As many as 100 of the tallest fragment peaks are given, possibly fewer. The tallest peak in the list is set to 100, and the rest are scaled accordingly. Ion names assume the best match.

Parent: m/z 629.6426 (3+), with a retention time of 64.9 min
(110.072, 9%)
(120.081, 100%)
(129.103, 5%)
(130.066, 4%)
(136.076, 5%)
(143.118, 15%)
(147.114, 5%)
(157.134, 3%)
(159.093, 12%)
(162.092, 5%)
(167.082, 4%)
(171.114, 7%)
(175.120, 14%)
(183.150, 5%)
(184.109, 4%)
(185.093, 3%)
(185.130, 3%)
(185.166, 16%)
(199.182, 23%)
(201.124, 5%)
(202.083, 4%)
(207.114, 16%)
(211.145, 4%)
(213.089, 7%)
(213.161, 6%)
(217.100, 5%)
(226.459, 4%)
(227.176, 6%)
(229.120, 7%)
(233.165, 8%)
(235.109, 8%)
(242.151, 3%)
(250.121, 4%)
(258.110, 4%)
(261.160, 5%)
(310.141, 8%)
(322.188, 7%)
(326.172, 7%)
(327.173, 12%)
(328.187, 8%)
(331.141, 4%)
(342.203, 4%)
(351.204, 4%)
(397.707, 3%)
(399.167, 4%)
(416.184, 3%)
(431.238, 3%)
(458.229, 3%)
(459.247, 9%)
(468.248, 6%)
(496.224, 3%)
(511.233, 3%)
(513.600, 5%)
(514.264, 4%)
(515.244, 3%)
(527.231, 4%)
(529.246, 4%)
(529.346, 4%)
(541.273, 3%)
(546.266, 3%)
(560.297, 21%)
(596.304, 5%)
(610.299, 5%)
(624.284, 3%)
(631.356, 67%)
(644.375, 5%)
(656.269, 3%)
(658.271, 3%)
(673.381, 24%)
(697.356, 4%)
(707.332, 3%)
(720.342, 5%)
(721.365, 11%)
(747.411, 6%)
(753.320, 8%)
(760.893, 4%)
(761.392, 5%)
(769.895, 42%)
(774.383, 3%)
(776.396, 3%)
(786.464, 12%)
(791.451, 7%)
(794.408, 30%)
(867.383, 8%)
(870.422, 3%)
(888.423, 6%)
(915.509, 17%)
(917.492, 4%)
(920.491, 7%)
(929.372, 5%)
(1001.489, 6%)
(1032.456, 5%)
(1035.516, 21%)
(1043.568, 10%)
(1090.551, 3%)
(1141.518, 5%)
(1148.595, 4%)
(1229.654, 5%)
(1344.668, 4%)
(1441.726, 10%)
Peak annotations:
| m/z | ion |
|---|---|
| 110.072 | H immonium |
| 120.081 | F immonium |
| 159.093 | W immonium |
| 175.120 | y1 |
| 185.093 | int. PD-28 |
| 199.182 | int. IL-28 |
| 202.083 | int. SN |
| 207.114 | a2 |
| 213.089 | int. PD |
| 217.100 | b2-18 |
| 227.176 | int. IL |
| 235.109 | b2 |
| 258.110 | int. QE |
| 310.141 | int. PPD |
| 322.188 | y2 |
| 328.187 | y5-18^2 |
| 331.141 | b3-18 |
| 399.167 | int. PDW |
| 459.247 | y3 |
| 496.224 | int. PPDW |
| 513.600 | y12^3 |
| 560.297 | y4 |
| 624.284 | int. PPDWQ |
| 656.269 | int. PDWQE |
| 673.381 | y5 |
| 721.365 | y11^2 |
| 753.320 | int. PPDWQE |
| 760.893 | y12-18^2 |
| 761.392 | y12-18^2 M+1 |
| 769.895 | y12^2 |
| 786.464 | y6 |
| 870.422 | y14^2 |
| 915.509 | y7 |
| 1043.568 | y8 |
| 1229.654 | y9 |
| 1344.668 | y10 |
| 1441.726 | y11 |
Peptide call: FSNPPDWQEILTHFR
Posterior probability: 99%
Elemental formula: C88H123N23O24 | Monoisotopic mass: 1885.9111 Da | Explained intensity: 51% | Cleavages seen: 14 of 14 | Stretches of unproven order: none

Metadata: Digestion of the proteins employed trypsin. The method of fragmentation was HCD.